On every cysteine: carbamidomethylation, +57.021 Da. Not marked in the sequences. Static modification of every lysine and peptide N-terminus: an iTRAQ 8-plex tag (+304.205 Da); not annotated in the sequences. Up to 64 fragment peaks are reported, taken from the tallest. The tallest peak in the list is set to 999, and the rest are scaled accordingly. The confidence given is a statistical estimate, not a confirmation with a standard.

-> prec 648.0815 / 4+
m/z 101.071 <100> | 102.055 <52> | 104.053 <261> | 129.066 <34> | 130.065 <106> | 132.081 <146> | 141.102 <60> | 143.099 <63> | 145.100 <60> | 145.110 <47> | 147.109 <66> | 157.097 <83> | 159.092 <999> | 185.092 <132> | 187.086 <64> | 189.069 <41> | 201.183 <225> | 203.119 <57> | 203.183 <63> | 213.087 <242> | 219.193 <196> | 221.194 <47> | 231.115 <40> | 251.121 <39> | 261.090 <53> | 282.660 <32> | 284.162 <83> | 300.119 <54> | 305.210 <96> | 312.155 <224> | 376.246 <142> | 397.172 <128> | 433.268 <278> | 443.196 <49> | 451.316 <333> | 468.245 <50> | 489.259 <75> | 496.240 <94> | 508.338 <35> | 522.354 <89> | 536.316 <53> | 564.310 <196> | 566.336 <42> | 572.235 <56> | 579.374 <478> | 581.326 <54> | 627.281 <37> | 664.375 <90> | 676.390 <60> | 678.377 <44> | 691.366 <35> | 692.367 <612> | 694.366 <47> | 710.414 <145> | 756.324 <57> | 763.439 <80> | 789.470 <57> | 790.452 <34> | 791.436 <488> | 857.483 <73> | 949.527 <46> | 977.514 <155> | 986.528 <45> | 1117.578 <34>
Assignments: 451.316 is y(1)+ | 522.354 is y(2)+ | 579.374 is y(3)+ | 710.414 is y(4)+ | 857.483 is y(5)+ | 986.528 is y(6)+ | 376.246 is b(1)+ | 433.268 is b(2)+ | 564.310 is b(3)+ | 692.367 is b(4)+ | 791.436 is b(5)+ | 977.514 is b(6)+ | 536.316 is a(3)+ | 664.375 is a(4)+ | 763.439 is a(5)+ | 129.066 is int. GA | 157.097 is int. PS-CO | 185.092 is int. PS | 189.069 is int. GM | 203.119 is int. VM-CO | 213.087 is int. PD | 231.115 is int. VM | 261.090 is int. ME | 300.119 is int. SPD | 312.155 is int. PDV | 397.172 is int. PSPD | 443.196 is int. PDVM | 496.240 is int. PSPDV | 572.235 is int. PDVME | 627.281 is int. PSPDVM | 101.071 is imm(Q) | 102.055 is imm(E) | 104.053 is imm(M) | 159.092 is imm(W) | 305.210 is cleaved tag
Possible peptides:
1. AGMQVWPSPDVMEFMGAK, probability 0.99
Formula: C102[13C]14H181N27[15N]2O31S3 | Error: -3.2 ppm | Matched intensity: 76% | Bond coverage: 12 of 17 | Measured neutral mass: 2588.297 Da

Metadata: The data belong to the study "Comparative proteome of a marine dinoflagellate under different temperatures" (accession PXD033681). The sample was prepared from Prorocentrum donghaiense. The study asks how temperature changes the proteome of the marine dinoflagellate Prorocentrum donghaiense. Cultures were acclimated semi-continuously at 19, 22, 25 and 28 °C, and two biological replicates per temperature were combined in one iTRAQ 8-plex set that was fractionated before LC-MS/MS. Experimental condition: material: cells; medium: K medium in filtered seawater (30 psu); itraq mix: 19, 22, 25 and 28 °C, two biological replicates each. Protease for the digest: trypsin. Fragmentation by HCD; spectra measured on Q Exactive.